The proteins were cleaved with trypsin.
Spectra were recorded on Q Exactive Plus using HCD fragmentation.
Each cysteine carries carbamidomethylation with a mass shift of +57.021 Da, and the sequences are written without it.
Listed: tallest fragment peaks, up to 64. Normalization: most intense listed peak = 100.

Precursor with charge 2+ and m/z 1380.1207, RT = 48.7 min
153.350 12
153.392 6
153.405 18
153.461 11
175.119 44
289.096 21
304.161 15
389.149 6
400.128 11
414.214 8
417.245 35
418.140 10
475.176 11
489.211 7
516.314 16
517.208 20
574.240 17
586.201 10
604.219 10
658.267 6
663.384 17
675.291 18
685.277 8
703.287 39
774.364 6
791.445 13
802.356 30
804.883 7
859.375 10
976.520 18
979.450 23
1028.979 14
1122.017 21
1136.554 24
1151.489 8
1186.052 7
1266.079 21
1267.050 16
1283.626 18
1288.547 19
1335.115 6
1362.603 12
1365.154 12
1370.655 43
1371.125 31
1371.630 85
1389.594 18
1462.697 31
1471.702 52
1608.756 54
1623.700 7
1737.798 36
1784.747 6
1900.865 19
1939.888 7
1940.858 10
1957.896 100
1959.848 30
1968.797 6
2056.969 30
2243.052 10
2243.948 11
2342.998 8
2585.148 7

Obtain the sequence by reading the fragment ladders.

A precursor at m/z 1380.1207 with charge 2+ means a neutral mass of 2758.227 Da.

Beginning at water plus a proton (19.018), read the y ions from the C-terminus:
y1 175.119: +156.101 = R
y2 304.161: +129.042 = E
y3 417.245: +113.084 = L/I
y4 516.314: +99.069 = V
y5 663.384: +147.070 = F
y6 791.445: +128.061 = Q
y8 976.520: +185.075 = a gap consistent with A + N, or G + Q
y9 1136.554: +160.034 = C(+57.02)
y10 1283.626: +147.072 = F
y11 1370.655: +87.029 = S
y12 1471.702: +101.047 = T
y13 1608.756: +137.054 = H
y14 1737.798: +129.042 = E
y15 1900.865: +163.067 = Y
y16 1957.896: +57.031 = G
y17 2056.969: +99.073 = V
y18 2243.052: +186.083 = W
Remaining mass between the last y ion and MH+: 516.18 = a stretch of undetermined residues

b series | from N-terminus | start H+ (1.007):
b? 389.149: +388.142 = a stretch of undetermined residues
b? 517.208: +128.059 = a gap consistent with Q, or A + G
b? 703.287: +186.079 = W
b? 802.356: +99.069 = V
b? 859.375: +57.019 = G
b? 1151.489: +292.114 = a gap consistent with E + Y
b? 1288.547: +137.058 = H
b? 1389.594: +101.047 = T
b? 1623.700: +234.106 = a gap consistent with A + Y, or F + S, or H + P
b? 1968.797: +345.097 = a stretch of undetermined residues
b? 2342.998: +374.201 = a stretch of undetermined residues
Step from the last b ion to MH+ less water: 398.23 = a stretch of undetermined residues

Together the steps give [gap 388.142][gap 128.059]WVGYEHTSFC[gap 185.075]QFVLER, with each open stretch written as its mass. L stands for leucine or isoleucine, which have the same mass.

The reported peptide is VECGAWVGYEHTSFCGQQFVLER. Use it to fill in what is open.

388.142 Da is VEC(+57.02), whose residues add up to 388.142.
128.059 Da is GA, whose residues add up to 128.059.
185.075 Da is GQ, whose residues add up to 185.080.
Peptide mass: 2758.227 Da (calculated).

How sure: 0.99
What each peak is: 1957.90 (y16), 1371.63 (precursor-NH3++), 1608.76 (y13), 1471.70 (y12), 175.12 (y1), 1370.66 (y11), 703.29 (b6), 1737.80 (y14), 417.25 (y3), 1371.13 (precursor-H2O++), 802.36 (b7), 2056.97 (y17), 1136.55 (y9), 979.45 (y16++), 289.10 (internal CGA), 1122.02 (y18++), 1266.08 (y21++), 517.21 (b5), 1900.87 (y15), 1288.55 (b11), 976.52 (y8), 1283.63 (y10), 1389.59 (b12), 675.29 (a6), 663.38 (y5), 516.31 (y4), 304.16 (y2), 1028.98 (y17++), 791.45 (y6), 2243.95 (b19), 475.18 (internal CGAW), 1940.86 (y16-NH3), 418.14 (internal ECGA), 2243.05 (y18), 859.38 (b8), 414.21 (internal GAWV), 2343.00 (b20), 1151.49 (b10), 685.28 (b6-H2O), 489.21 (a5), 1186.05 (y20++), 804.88 (y13++), 1623.70 (b14), 2585.15 (b22), 1939.89 (y16-H2O), 1968.80 (b17), 389.15 (b3), 774.36 (a7)